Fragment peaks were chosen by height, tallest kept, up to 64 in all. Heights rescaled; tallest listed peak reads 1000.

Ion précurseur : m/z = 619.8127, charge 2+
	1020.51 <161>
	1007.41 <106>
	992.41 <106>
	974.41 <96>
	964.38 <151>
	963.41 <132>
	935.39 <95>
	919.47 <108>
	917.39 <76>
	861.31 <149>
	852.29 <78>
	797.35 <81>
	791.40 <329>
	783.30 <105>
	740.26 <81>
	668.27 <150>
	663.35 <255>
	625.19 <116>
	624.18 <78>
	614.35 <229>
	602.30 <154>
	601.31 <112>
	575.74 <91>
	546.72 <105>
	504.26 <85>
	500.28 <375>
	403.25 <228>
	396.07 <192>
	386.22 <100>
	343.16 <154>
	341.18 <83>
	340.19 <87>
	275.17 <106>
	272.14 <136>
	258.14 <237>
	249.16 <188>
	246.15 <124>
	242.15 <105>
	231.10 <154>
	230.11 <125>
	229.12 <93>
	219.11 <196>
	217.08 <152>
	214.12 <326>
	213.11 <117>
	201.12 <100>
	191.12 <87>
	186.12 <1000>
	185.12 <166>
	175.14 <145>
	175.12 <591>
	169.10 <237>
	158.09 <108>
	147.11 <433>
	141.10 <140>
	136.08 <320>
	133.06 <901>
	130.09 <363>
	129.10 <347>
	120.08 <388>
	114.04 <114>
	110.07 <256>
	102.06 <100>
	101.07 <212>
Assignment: FATQQYPLDR
Certainty: very high
Modifications: none
Monoisotopic mass: 1237.6091 Da
Precursor mass error: +1.4 ppm
Share of listed intensity explained: 26%
Bonds covered: 6 of 9
From protein: Putative diacyglycerol O-acyltransferase Rv3480c (Rv3480c, P9WKA7)
Protein positions: 273-282
Protein's organism: Mycobacterium tuberculosis
Order not shown by the fragments: F1-A2, P7-D9
Annotated peaks:
	1020.51 <161> = y(8)
	1007.41 <106> = ?
	992.41 <106> = ?
	974.41 <96> = ?
	964.38 <151> = ?
	963.41 <132> = ?
	935.39 <95> = ?
	919.47 <108> = y(7)
	917.39 <76> = ?
	861.31 <149> = ?
	852.29 <78> = ?
	797.35 <81> = ?
	791.40 <329> = y(6)
	783.30 <105> = ?
	740.26 <81> = ?
	668.27 <150> = ?
	663.35 <255> = y(5)
	625.19 <116> = ?
	624.18 <78> = ?
	614.35 <229> = ?
	602.30 <154> = ?
	601.31 <112> = ?
	575.74 <91> = ?
	546.72 <105> = ?
	504.26 <85> = ?
	500.28 <375> = y(4)
	403.25 <228> = ?
	396.07 <192> = ?
	386.22 <100> = ?
	343.16 <154> = ?
	341.18 <83> = ?
	340.19 <87> = ?
	275.17 <106> = ?
	272.14 <136> = y(2)-H2O
	258.14 <237> = ?
	249.16 <188> = ?
	246.15 <124> = ?
	242.15 <105> = ?
	231.10 <154> = ?
	230.11 <125> = ?
	229.12 <93> = ?
	219.11 <196> = b(2)
	217.08 <152> = ?
	214.12 <326> = ?
	213.11 <117> = ?
	201.12 <100> = ?
	191.12 <87> = a(2)
	186.12 <1000> = ?
	185.12 <166> = ?
	175.14 <145> = ?
	175.12 <591> = y(1)
	169.10 <237> = ?
	158.09 <108> = y(1)-NH3
	147.11 <433> = ?
	141.10 <140> = ?
	136.08 <320> = imm Y
	133.06 <901> = ?
	130.09 <363> = ?
	129.10 <347> = ?
	120.08 <388> = imm F
	114.04 <114> = ?
	110.07 <256> = ?
	102.06 <100> = ?
	101.07 <212> = imm Q

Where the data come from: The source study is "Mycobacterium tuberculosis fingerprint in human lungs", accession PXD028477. The study's record names Homo sapiens and Mycobacterium tuberculosis H37Rv. Conditions of this sample: material: exhaled breath condensate; extract: total protein, trypsin digest. The enzyme used for digestion was trypsin. For these measurements the instrument was Q Exactive HF-X.